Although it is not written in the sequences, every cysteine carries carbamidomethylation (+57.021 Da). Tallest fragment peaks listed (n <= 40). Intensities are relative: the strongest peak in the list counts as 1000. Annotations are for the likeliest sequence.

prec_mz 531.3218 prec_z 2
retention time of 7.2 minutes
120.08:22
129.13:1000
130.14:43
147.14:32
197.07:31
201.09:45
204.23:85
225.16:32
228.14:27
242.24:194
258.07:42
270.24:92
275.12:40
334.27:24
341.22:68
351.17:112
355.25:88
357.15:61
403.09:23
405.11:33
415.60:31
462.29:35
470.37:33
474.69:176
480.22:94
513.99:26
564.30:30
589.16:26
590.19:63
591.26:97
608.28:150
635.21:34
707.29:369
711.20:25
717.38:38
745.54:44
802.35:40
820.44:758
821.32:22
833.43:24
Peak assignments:
imm. F	120.08
y_1-H2O	129.13
y_1	147.14
y_2	204.23
b_2-NH3	225.16
b_2	242.24
y_3	351.17
b_3	355.25
y_4-H2O	462.29
y_8²⁺	474.69
y_4	480.22
b_5-H2O	564.30
y_5-H2O	590.19
y_5-NH3	591.26
y_5	608.28
y_6	707.29
y_7-H2O	802.35
y_7	820.44
y_7 iso1	821.32
Candidates, best first:
  LKIVQEFGK	0.99
Modified residues: none
Molecular formula: C50H84N12O13
Calculated monoisotopic mass: 1060.6281 Da
Matched intensity: 81%
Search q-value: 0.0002
Measured neutral mass: 1060.629 Da
Stretches of unproven order: none

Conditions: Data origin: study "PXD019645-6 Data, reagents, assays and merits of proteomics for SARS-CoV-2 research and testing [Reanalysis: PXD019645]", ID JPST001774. Cleaved with trypsin. Instrument = Orbitrap Fusion Lumos. Low-resolution MS/MS; allow 0.5 m/z on fragment masses.